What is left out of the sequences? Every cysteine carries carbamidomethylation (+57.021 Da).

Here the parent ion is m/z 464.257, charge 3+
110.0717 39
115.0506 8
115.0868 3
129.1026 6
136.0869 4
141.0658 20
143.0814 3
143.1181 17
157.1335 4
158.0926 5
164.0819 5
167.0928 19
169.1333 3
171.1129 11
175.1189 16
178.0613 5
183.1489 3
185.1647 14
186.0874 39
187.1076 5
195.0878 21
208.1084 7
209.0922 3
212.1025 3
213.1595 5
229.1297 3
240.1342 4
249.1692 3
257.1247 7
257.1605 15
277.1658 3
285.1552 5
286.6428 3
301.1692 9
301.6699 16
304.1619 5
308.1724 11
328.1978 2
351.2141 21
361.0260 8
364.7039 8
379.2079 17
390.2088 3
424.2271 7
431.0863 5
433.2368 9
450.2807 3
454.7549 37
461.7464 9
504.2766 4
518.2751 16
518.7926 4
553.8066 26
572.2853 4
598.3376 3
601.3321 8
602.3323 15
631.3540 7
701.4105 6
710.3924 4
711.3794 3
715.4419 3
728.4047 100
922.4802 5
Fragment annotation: imm. H (110.0717), b2 (115.0506), internal-AV-CO (143.1181), a3 (158.0926), internal-GH-CO (167.0928), internal-AV (171.1129), y1 (175.1189), b3 (186.0874), internal-GH (195.0878), y2-NH3 (229.1297), a4 (257.1605), b4 (285.1552), internal-LGH (308.1724), y8²⁺ (364.7039), internal-ALGH (379.2079), y4 (390.2088), y9-H2O²⁺ (424.2271), y9²⁺ (433.2368), y10²⁺ (461.7464), y6 (518.2751), y12²⁺ (553.8066), y7 (631.3540), y8-H2O (710.3924), y8-NH3 (711.3794), y8 (728.4047), y10 (922.4802)
Peptide matches: {"GGAVALGHPIGASGAR": 0.99}
Mods: none; Chemical formula: C59H99N21O18; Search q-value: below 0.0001; Taxon: Myxococcus xanthus; Order taken from the database: A5-L6, G11-A12, S13-A15

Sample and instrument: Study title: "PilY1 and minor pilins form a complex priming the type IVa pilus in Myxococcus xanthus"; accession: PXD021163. Sample from Myxococcus xanthus DK 1622. The study asks how PilY1 and four minor pilins contribute to type IVa pilus extension in Myxococcus xanthus. Label-free proteomics was used on whole-cell extracts of cells grown on CTT agar and on pull-downs of tagged PilY1.3 or PilW3 against tagged GFP controls, to find interaction partners within the pilus machine. Sample details: strain: DK1622 derivative. The protease used was trypsin. Instrument for these spectra: Q Exactive.